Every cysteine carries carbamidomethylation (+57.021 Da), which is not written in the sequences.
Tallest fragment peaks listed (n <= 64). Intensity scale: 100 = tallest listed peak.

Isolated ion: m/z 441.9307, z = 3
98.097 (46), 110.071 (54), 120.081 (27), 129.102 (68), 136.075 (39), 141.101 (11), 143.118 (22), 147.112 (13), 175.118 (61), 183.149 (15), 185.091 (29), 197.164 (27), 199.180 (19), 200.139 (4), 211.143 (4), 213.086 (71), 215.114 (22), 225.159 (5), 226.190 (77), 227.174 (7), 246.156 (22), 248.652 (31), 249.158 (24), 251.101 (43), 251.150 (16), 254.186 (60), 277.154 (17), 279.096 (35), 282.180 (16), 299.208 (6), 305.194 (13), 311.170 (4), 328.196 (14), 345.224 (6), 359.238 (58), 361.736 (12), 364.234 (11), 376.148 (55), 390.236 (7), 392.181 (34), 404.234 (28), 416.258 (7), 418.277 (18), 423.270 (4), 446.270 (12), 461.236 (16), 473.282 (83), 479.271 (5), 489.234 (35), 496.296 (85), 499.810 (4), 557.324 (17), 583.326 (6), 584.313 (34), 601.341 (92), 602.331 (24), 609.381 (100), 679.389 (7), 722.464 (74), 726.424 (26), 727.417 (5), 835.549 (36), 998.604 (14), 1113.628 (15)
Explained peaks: y1 175.118 | y2 246.156 | y3 359.238 | y4 496.296 | y4++ 248.652 | y5 609.381 | y5++ 305.194 | y6 722.464 | y6++ 361.736 | y7 835.549 | y7++ 418.277 | y8 998.604 | y8++ 499.810 | y9 1113.628 | y9++ 557.324 | y10+++ 404.234 | b2 211.143 | b4 489.234 | y4-NH3 479.271 | a2 183.149 | a4 461.236 | internal-PD-CO 185.091 | internal-LI-CO 199.180 | internal-PD 213.086 | internal-LI 227.174 | internal-YL-CO 249.158 | internal-DY-CO 251.101 | internal-LH 251.150 | internal-YL 277.154 | internal-DY 279.096 | internal-ILH 364.234 | internal-PDY 376.148 | internal-YLI 390.236 | internal-DYL 392.181 | H immonium 110.071 | Y immonium 136.075
Interpretation: LPDYLILHLAR
Reliability: 0.99
Modified residues: none
Elemental formula: C63H102N16O15
Precursor error: -0.6 ppm
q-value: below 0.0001
Protein's organism: Phaeodactylum tricornutum
Neutral mass: 1322.770 Da

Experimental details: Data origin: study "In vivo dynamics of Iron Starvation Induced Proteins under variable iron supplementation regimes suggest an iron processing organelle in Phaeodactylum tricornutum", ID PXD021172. The sample analysed here came from Phaeodactylum tricornutum. Recorded for this sample: material: cells. Digestion was done with trypsin. Which instrument? Q Exactive Plus.